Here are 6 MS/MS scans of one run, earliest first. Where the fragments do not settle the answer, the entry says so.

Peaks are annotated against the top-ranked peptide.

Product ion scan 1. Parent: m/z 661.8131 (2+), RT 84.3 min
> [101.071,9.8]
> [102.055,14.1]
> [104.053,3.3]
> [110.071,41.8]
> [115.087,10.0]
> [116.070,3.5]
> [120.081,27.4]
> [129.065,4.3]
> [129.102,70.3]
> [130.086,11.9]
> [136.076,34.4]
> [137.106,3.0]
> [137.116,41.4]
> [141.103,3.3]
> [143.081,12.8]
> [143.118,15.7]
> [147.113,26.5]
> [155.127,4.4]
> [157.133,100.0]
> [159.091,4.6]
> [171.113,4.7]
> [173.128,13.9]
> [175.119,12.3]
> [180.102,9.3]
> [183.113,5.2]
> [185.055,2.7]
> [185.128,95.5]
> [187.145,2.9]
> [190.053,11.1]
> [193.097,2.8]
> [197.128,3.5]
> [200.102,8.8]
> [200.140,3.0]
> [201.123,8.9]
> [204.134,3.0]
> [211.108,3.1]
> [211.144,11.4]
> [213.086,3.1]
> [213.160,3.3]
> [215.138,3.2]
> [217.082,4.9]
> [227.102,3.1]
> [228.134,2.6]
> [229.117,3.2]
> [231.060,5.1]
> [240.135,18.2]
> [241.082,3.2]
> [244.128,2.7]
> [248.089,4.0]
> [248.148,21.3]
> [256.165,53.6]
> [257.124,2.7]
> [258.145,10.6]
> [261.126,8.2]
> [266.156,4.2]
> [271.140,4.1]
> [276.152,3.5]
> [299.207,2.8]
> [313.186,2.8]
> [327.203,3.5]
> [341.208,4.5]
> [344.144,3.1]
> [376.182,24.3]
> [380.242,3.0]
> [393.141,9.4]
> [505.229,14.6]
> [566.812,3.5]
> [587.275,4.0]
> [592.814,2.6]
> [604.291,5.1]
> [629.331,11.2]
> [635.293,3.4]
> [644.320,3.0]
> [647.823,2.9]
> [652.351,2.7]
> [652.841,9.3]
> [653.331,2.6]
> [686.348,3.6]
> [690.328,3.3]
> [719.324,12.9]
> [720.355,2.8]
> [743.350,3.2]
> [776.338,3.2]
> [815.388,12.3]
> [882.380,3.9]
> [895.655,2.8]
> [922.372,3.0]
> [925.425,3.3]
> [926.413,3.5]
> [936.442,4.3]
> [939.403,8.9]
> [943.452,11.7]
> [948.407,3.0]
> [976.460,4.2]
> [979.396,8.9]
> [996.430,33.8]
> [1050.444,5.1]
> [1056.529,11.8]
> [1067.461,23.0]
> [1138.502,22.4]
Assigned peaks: 248.09 = y2 +N(deam)N, 376.18 = y3 +K, 505.23 = y4 +E, 604.29 = y5 +V, 882.38 = y7 +YD, 939.40 = y8 +G, 996.43 = y9 +G, 1067.46 = y10 +A, 1138.50 = y11 +A, 185.13 = b2 +AL, 256.17 = b3 +A, 327.20 = b4 +A, 231.06 = y2-NH3, 587.28 = y5-NH3, 922.37 = y8-NH3, 979.40 = y9-NH3, 1050.44 = y10-NH3, 157.13 = a2, 299.21 = a4, 101.07 = int(AG-CO), 115.09 = int(AA-CO), 129.07 = int(AG), 143.08 = int(AA), 200.10 = int(AAG), 201.12 = int(VE-CO), 211.11 = int(VE-H2O), 229.12 = int(VE), 240.14 = int(EK-H2O), 244.13 = int(KN(deam)), 257.12 = int(AAGG), 258.15 = int(EK), 313.19 = int(LAAG), 344.14 = int(DVE), 393.14 = int(GGYD), 102.06 = immonium E, 136.08 = immonium Y
Likeliest peptide: ALAAGGYDVEKN(deam)N
Reliability: 0.85
Also possible: ALAAGGYDVEKNN(deam) (prob. 0.15)
Same sequence; the site is what is uncertain.
PTMs: deamidation on N12; Formula: C56H87N15O22; Monoisotopic mass: 1321.6150 Da; From protein: Histone H1.5 (H1-5, P16401); Residues: 68-80; Precursor neutral mass: 1321.612 Da; Residues the ladder does not order: A1-L2, Y7-D8, N12-N13

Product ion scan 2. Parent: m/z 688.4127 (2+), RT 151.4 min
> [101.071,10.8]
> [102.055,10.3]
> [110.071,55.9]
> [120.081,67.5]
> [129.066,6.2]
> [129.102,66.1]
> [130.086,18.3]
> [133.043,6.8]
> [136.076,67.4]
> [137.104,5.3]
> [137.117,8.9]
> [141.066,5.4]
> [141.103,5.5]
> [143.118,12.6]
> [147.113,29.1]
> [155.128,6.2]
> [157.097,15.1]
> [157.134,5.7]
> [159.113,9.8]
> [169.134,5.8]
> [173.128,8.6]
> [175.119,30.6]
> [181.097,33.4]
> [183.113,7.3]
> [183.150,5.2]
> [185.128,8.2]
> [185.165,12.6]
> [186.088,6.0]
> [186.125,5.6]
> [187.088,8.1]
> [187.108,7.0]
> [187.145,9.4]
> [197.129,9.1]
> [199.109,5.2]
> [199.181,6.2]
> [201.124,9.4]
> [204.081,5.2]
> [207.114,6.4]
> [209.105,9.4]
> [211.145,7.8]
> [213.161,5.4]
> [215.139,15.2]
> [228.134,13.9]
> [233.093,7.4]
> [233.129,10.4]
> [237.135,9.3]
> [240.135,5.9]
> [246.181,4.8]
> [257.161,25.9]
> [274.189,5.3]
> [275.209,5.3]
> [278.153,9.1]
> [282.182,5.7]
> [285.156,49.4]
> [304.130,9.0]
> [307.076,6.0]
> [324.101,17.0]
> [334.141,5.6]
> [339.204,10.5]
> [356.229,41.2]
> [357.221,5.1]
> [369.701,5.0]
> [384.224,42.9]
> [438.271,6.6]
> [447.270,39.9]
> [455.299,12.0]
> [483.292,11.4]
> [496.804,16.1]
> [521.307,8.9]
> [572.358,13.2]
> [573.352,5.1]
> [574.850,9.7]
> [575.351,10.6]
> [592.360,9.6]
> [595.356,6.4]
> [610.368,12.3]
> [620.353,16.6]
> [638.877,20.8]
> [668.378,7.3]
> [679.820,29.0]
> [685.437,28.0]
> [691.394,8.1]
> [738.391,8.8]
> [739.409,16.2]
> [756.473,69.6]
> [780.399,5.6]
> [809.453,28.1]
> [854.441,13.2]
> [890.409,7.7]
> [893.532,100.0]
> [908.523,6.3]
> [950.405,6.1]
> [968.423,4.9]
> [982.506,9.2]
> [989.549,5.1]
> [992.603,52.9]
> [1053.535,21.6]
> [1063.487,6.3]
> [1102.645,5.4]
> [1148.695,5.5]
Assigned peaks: 175.12 = y1 +R, 274.19 = y2 +V, 572.36 = y5 +NAI, 685.44 = y6 +I, 756.47 = y7 +A, 893.53 = y8 +H, 447.27 = y8(2+), 992.60 = y9 +V, 496.80 = y9(2+), 1148.70 = y11 +GV, 574.85 = y11(2+), 610.37 = y12(2+) +A, 638.88 = y13(2+) +G, 157.10 = b2 +VG, 228.13 = b3 +A, 285.16 = b4 +G, 384.22 = b5 +V, 483.29 = b6 +V, 620.35 = b7 +H, 691.39 = b8 +A, 989.55 = b11 +INA, 1102.65 = b12 +I, 257.16 = y2-NH3, 129.10 = a2, 356.23 = a5, 455.30 = a6, 592.36 = a7, 101.07 = int(GA-CO), 129.07 = int(GA), 157.13 = int(AI-CO), 185.13 = int(AI), 185.17 = int(IV-CO), 186.09 = int(NA), 209.11 = int(HA), 213.16 = int(IV), 237.14 = int(VH), 110.07 = immonium H, 575.35 = y11(2+)+i
Likeliest peptide: VGAGVVHAINAIVR
Reliability: 0.99
Also possible: none found
PTMs: none; Formula: C61H106N20O16; Monoisotopic mass: 1374.8096 Da; From protein: Collagen alpha-2(VI) chain (COL6A2, P12110); Residues: 917-930; Precursor neutral mass: 1374.811 Da; Residues the ladder does not order: N10-A11

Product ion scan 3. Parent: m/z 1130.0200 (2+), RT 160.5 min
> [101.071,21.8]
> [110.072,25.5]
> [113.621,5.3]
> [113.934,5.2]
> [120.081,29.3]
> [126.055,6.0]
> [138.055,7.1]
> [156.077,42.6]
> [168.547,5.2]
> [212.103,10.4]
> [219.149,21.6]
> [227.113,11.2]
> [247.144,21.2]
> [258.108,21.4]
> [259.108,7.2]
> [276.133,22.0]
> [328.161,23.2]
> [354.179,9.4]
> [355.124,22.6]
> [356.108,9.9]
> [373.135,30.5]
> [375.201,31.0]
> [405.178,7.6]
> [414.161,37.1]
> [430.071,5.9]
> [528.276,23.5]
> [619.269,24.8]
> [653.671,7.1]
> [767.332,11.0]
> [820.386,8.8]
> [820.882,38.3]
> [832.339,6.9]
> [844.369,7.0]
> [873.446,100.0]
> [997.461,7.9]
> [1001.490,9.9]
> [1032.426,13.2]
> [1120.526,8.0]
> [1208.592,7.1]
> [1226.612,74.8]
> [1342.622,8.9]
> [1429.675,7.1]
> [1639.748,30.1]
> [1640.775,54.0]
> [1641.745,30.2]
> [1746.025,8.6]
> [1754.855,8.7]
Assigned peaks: 156.08 = y1 +H, 227.11 = y2 +A, 328.16 = y3 +T, 528.28 = y5 +SL, 873.45 = y8 +PTF, 1226.61 = y11 +PQQ, 1639.75 = y15, 820.39 = y15(2+), 247.14 = b2 +VF, 375.20 = b3 +Q, 619.27 = b5 +ED, 1032.43 = b9, 1208.59 = y11-H2O, 219.15 = a2, 1120.53 = prec-H2O(2+), 212.10 = int(PN), 258.11 = int(QE), 276.13 = int(FQ), 354.18 = int(PQQ), 355.12 = int(QED-H2O), 373.14 = int(QED), 405.18 = int(FQE), 414.16 = int(DPNS), 101.07 = immonium Q, 110.07 = immonium H, 120.08 = immonium F, 820.88 = y15(2+)+i
Likeliest peptide: VFQEDPNSDPQQPTFSLTAH at M+1
Reliability: 0.80
Also possible: none of these (prob. 0.20)
Precursor neutral mass: 2258.025 Da (M+1 peak)

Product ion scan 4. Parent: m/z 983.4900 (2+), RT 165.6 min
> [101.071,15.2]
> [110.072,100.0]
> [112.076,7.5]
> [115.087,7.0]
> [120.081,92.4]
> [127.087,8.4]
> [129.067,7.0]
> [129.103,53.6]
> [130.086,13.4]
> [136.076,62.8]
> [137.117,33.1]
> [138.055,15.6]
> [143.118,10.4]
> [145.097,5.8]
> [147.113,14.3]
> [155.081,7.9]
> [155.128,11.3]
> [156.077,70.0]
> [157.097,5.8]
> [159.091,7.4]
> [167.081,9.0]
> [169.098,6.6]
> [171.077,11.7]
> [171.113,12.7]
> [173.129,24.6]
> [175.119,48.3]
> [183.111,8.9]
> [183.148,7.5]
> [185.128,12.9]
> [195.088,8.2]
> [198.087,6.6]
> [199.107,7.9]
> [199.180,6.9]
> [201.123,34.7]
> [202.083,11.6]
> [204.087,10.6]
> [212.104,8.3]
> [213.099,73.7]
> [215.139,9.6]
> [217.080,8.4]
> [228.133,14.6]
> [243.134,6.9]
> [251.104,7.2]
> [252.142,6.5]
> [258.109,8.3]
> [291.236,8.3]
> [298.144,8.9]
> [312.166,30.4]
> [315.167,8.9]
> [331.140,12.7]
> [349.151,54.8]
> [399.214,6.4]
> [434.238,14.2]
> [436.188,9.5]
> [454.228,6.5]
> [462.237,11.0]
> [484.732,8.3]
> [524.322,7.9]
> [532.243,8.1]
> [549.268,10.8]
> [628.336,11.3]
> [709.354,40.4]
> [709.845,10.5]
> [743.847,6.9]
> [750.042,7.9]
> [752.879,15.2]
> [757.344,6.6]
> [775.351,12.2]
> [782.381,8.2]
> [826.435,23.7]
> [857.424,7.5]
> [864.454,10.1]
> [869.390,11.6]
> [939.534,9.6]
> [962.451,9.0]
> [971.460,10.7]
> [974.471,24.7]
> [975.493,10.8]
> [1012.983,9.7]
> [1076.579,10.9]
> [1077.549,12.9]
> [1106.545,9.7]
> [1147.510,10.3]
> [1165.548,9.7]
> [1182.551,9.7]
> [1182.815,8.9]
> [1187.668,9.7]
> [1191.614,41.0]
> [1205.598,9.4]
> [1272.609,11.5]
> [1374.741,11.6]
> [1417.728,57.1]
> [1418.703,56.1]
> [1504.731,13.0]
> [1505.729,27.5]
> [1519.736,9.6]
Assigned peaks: 156.08 = y1 +H, 213.10 = y2 +G, 312.17 = y3 +V, 826.44 = y8, 939.53 = y9 +I, 1076.58 = y10 +H, 1191.61 = y11 +N(deam), 1417.73 = y13 +PE, 709.35 = y13(2+), 1504.73 = y14 +S, 752.88 = y14(2+), 349.15 = b3 +FSN, 462.24 = b4 +I, 549.27 = b5 +S, 775.35 = b7 +PE, 195.09 = y2-H2O, 857.42 = y16-H2O(2+), 331.14 = b3-H2O, 532.24 = b5-NH3, 757.34 = b7-H2O, 434.24 = a4, 974.47 = prec-H2O(2+), 129.10 = int(VG-CO), 157.10 = int(VG), 173.13 = int(IS-CO), 183.11 = int(IS-H2O), 201.12 = int(IS), 202.08 = int(SN), 215.14 = int(LT), 228.13 = int(NI), 315.17 = int(SNI), 110.07 = immonium H, 120.08 = immonium F
Likeliest peptide: FSNISPEN(deam)HISLTNVVGH
Reliability: 0.99
Also possible: none found
PTMs: deamidation on N8; Formula: C86H132N24O29; Monoisotopic mass: 1964.9592 Da; From protein: Interferon-inducible double-stranded RNA-dependent protein kinase activator A (PRKRA, O75569); Residues: 192-209; Precursor neutral mass: 1964.965 Da; Residues the ladder does not order: F1-N3, P6-E7, S11-V15

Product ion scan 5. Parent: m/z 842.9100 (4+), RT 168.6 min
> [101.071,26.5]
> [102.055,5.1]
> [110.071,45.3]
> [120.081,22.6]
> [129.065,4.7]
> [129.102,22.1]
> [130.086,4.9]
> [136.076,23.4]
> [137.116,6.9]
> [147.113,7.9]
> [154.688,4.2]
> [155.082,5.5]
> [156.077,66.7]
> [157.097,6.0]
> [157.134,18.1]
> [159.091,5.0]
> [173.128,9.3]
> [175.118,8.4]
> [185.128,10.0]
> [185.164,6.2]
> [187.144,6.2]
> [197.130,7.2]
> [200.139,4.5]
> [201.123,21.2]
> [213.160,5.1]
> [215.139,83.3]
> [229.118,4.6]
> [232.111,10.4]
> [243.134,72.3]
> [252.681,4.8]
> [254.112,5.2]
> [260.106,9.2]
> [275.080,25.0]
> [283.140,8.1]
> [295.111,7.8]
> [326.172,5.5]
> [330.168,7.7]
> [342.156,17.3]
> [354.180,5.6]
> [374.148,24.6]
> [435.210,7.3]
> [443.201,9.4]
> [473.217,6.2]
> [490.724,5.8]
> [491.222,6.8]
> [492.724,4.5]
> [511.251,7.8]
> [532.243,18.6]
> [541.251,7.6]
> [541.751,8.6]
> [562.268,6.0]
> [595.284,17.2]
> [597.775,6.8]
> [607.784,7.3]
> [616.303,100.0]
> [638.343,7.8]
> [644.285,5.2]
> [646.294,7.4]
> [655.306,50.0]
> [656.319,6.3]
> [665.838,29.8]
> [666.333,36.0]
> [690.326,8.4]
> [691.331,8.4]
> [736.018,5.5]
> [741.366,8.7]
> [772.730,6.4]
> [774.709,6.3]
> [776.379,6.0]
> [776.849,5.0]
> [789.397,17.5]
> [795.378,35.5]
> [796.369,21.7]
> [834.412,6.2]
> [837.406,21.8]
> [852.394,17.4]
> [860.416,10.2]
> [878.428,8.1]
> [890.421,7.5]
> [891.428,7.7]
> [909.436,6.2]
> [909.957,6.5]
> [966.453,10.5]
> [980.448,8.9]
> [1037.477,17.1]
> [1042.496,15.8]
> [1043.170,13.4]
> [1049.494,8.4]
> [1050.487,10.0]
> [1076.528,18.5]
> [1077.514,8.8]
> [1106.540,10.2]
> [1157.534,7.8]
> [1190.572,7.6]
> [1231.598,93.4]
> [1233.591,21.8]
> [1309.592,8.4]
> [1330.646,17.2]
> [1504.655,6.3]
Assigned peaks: 156.08 = y1 +H, 342.16 = y2 +W, 443.20 = y3 +T, 741.37 = y6 +AQV, 878.43 = y7 +H, 1077.51 = y9 +QA, 1231.60 = y11 +PG, 616.30 = y11(2+), 1330.65 = y12 +V, 665.84 = y12(2+), 795.38 = y14(2+) +C(cam)V, 852.39 = y15(2+) +N, 966.45 = y17(2+) +DL, 1042.50 = y29(3+), 243.13 = b2 +IE, 837.41 = b8, 1037.48 = b10 +AE, 776.38 = b15(2+), 860.42 = y7-H2O, 607.78 = y11-NH3(2+), 1157.53 = y21-NH3(2+), 890.42 = b9-H2O, 215.14 = a2, 155.08 = int(PG), 173.13 = int(VT-CO), 197.13 = int(VP), 201.12 = int(VT), 229.12 = int(LD), 232.11 = int(C(cam)V-CO), 260.11 = int(C(cam)V), 275.08 = int(NC(cam)), 283.14 = int(PGQ), 374.15 = int(NC(cam)V), 473.22 = int(NC(cam)VV), 562.27 = int(PGQAHA), 595.28 = int(PSSSHV), 101.07 = immonium Q, 102.06 = immonium E, 110.07 = immonium H, 159.09 = immonium W, 891.43 = b9-H2O+i
Likeliest peptide: IEPSSSHVAEGQTLDLNC(cam)VVPGQAHAQVTWH at M+1
Reliability: 0.55
Also possible: IEPSSSHVAEGQ(deam)TLDLNC(cam)VVPGQAHAQVTWH (prob. 0.20); IEPSSSHVAEGQTLDLN(deam)C(cam)VVPGQAHAQVTWH (prob. 0.10)
From protein: Basement membrane-specific heparan sulfate proteoglycan core protein (HSPG2, P98160); Residues: 2156-2186; Precursor neutral mass: 3367.611 Da (M+1 peak)

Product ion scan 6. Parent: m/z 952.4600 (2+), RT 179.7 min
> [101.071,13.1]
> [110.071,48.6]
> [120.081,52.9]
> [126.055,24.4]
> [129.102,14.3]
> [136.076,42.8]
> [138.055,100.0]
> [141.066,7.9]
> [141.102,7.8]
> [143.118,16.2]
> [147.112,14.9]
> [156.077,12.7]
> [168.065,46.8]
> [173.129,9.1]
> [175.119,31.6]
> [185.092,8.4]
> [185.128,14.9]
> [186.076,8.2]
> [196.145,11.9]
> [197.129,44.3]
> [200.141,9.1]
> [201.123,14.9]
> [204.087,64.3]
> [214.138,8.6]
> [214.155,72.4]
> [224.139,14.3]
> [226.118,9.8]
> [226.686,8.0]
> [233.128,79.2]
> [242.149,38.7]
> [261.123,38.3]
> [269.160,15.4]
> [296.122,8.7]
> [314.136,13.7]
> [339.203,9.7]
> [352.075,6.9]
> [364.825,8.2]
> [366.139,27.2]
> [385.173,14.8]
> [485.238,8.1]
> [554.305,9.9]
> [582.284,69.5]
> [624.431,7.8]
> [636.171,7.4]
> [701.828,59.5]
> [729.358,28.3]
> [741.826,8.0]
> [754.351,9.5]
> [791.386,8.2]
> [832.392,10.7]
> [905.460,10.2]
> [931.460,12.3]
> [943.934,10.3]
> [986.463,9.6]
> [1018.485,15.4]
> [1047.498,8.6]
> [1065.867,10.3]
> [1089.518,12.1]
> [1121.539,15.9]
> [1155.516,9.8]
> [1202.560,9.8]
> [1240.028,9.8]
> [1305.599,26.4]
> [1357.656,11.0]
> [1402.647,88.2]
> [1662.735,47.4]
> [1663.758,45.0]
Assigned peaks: 269.16 = y2 +HL, 485.24 = y4 +ES, 582.28 = y5 +P, 729.36 = y6 +F, 931.46 = y8 +TT, 1018.49 = y9 +S, 1089.52 = y10 +A, 1305.60 = y12 +SE, 1402.65 = y13 +P, 701.83 = y13(2+), 242.15 = b2 +QL, 339.20 = b3 +P, 224.14 = b2-H2O, 101.07 = a1, 214.16 = a2, 943.93 = prec-NH3(2+), 185.09 = int(PS), 233.13 = int(PY-CO), 261.12 = int(PY), 296.12 = int(PSE-H2O), 314.14 = int(PSE), 385.17 = int(PSEA), 110.07 = immonium H, 120.08 = immonium F, 136.08 = immonium Y
Likeliest peptide: QLPYPSEASTTFPESHL
Reliability: 0.99
Also possible: none found
PTMs: none; Formula: C86H126N20O29; Monoisotopic mass: 1902.9000 Da; From protein: Gamma-interferon-inducible protein 16 (IFI16, Q16666); Residues: 410-426; Precursor neutral mass: 1902.905 Da; Residues the ladder does not order: Q1-L2, S6-E7, E14-S15, H16-L17

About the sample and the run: Material from Homo sapiens was analysed. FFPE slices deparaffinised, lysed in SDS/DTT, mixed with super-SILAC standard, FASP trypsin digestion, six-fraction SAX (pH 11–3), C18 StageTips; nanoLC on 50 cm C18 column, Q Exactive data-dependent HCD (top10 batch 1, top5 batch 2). Sample details: material: formalin-fixed paraffin-embedded tumor tissue; clinical group: diffuse large B-cell lymphoma; mixed: patient tumor and super-SILAC cell line standard; extract: tryptic peptides, strong anion exchange fractionation. The fragmentation method was HCD.